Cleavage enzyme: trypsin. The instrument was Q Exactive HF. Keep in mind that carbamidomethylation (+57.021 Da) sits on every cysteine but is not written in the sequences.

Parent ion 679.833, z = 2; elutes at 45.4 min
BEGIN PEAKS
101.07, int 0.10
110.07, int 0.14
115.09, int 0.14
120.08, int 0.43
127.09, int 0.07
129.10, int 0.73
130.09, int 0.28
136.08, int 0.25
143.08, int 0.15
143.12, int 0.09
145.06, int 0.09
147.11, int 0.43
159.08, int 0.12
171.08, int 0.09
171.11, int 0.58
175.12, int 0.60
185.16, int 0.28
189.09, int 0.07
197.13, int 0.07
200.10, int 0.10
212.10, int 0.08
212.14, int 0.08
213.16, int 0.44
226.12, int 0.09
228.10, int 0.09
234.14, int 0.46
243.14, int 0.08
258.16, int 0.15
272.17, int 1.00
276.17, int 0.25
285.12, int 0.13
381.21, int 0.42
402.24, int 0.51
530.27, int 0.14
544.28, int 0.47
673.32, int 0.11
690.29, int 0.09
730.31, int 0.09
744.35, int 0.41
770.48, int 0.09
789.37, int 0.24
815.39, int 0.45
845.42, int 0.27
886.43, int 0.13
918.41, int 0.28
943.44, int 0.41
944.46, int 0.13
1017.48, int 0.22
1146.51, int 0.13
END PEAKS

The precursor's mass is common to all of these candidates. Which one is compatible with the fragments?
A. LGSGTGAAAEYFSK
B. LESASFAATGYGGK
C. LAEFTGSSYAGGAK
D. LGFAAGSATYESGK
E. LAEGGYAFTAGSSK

The peptide is LGSGTGAAAEYFSK (A). b and y ions matched in the spectrum: 10 for A, 2 for B, 1 for C, 2 for D and 2 for E.

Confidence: 99%
Peak annotations:
147.11  y1
234.14  y2
381.21  y3
673.32  y5
744.35  y6
886.43  y8
943.44  y9
171.11  b2
544.28  b7
815.39  b10
129.10  y1-H2O
130.09  y1-NH3
143.12  a2
115.09  AA-CO internal
143.08  AA internal
145.06  GS internal
159.08  GT internal
200.10  GAA internal
120.08  imm F
136.08  imm Y